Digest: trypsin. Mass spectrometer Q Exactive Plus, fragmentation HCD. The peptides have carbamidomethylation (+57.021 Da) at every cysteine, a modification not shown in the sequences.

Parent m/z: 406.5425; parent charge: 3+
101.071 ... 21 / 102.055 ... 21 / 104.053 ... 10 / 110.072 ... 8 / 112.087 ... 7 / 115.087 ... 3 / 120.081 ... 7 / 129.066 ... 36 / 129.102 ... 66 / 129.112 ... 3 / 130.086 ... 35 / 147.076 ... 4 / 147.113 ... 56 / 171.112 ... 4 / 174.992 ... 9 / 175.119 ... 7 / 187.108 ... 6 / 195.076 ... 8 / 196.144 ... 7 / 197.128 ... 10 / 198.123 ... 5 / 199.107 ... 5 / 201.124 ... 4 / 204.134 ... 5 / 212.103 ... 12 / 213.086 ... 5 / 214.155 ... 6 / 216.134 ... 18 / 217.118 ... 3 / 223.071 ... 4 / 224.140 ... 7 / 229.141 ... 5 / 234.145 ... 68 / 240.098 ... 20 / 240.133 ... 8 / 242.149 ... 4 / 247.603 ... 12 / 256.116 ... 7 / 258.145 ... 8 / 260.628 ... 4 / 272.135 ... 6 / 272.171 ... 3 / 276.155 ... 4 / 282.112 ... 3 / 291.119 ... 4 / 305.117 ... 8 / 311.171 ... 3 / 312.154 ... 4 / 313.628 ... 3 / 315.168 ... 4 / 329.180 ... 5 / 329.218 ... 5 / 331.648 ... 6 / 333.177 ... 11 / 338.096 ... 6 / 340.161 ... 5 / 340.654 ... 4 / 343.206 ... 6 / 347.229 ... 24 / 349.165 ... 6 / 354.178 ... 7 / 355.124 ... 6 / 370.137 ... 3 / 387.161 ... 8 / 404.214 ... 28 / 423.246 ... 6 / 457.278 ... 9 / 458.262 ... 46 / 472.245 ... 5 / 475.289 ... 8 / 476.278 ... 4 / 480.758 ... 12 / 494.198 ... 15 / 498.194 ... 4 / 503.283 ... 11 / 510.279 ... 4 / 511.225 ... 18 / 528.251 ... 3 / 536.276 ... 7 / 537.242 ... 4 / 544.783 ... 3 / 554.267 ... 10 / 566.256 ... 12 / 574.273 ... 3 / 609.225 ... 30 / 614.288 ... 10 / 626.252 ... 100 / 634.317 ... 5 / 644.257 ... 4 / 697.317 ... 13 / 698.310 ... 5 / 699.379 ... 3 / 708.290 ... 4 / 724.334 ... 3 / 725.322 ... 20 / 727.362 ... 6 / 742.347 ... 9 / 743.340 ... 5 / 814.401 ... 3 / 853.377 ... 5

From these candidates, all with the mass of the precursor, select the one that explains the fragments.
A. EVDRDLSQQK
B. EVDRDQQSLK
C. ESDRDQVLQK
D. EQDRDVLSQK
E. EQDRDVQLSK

EQDRDVQLSK, listed as E.

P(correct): 99%
Fragment annotation:
147.113 → y1
234.145 → y2
347.229 → y3
475.289 → y4
423.246 → y7^2
480.758 → y8^2
544.783 → y9^2
644.257 → b5
743.340 → b6
129.102 → y1-H2O
130.086 → y1-NH3
216.134 → y2-H2O
217.118 → y2-NH3
329.218 → y3-H2O
457.278 → y4-H2O
458.262 → y4-NH3
229.141 → y4-H2O^2
472.245 → y8-NH3^2
536.276 → y9-NH3^2
240.098 → b2-H2O
355.124 → b3-H2O
511.225 → b4-H2O
256.116 → b4-H2O^2
626.252 → b5-H2O
313.628 → b5-H2O^2
725.322 → b6-H2O
853.377 → b7-H2O
102.055 → a1
201.124 → int(LS)
214.155 → int(QL-CO)
242.149 → int(QL)
272.135 → int(DR)
311.171 → int(QLS-H2O)
329.180 → int(QLS)
387.161 → int(DRD)
101.071 → imm(Q)
112.087 → imm(R-NH3)
129.112 → imm(R)